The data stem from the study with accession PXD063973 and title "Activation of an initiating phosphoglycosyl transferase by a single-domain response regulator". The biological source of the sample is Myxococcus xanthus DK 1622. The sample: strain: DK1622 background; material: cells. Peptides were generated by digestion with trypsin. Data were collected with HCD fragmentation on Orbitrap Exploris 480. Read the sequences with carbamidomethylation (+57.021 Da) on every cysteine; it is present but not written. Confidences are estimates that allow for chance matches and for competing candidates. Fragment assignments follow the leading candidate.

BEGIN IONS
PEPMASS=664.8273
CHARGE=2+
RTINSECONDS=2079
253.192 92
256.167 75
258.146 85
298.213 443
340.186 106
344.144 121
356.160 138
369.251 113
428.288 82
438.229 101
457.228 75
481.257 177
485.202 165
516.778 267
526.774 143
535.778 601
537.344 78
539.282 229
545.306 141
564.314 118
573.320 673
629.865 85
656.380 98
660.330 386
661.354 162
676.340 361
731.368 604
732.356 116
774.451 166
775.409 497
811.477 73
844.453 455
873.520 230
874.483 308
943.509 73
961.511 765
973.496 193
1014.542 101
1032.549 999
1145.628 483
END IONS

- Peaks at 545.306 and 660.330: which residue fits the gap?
  Gap: 115.024 | Match: aspartate (D) | Residue mass: 115.027

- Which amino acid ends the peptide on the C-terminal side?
  R (arginine).

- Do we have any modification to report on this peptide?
  Yes. Modification entry: cyclisation to pyroglutamate on the N-terminus.

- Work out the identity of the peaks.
  545.306 y(4)+, 660.330 y(5)+, 731.368 y(6)+, 844.453 y(7)+, 973.496 y(8)+, 535.778 y(9)++, 356.160 b(3)+, 485.202 b(4)+, 526.774 y(9)-H2O++, 340.186 int(PEL)

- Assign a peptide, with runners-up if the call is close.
  (pyro)-QFPELADQLER, probability 99%
Probably mixed in: VDEIVIFEPLR (2+), giving 344.144 b(3)+, 457.228 b(4)+, 774.451 y(6)+, 873.520 y(7)+